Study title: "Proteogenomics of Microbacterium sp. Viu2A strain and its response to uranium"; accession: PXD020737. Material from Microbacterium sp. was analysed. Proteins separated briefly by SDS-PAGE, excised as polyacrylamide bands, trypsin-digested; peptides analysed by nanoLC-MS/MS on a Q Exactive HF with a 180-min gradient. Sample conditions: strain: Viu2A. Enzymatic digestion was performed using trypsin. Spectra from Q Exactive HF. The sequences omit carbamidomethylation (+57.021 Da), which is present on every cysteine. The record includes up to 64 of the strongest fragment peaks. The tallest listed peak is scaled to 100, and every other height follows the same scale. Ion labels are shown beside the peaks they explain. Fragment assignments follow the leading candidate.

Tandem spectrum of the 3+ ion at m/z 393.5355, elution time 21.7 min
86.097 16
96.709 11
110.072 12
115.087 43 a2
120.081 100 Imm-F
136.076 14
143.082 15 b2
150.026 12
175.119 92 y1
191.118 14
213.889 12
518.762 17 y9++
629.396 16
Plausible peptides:
1. AAFADAETARR - 0.60
2. another sequence or form - 0.40